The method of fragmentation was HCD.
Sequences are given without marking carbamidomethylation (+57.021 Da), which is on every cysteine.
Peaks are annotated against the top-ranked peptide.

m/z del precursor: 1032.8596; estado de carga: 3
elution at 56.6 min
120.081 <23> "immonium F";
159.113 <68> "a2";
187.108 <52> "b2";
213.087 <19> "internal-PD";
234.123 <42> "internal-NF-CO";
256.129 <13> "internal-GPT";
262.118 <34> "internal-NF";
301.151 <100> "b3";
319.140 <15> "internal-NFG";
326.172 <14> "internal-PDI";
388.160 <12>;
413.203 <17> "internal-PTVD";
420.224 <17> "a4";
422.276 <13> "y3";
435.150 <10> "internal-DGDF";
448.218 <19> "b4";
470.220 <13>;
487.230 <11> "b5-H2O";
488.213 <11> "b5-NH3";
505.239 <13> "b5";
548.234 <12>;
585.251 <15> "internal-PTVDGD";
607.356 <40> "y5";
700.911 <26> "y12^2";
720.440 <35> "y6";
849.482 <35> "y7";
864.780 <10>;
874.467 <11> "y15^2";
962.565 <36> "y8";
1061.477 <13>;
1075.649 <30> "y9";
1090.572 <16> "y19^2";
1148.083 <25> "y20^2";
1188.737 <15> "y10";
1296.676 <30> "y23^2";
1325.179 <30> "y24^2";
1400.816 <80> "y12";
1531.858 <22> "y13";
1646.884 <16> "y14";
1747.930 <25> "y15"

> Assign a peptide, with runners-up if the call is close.
SVNFGPTVDGDFLTDMPDILLELGQFKK (confidence 99%)

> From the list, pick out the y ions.
y3, y5, y6, y7, y8, y9, y10, y12, y13, y14, y15, y19, y20, y23 and y24.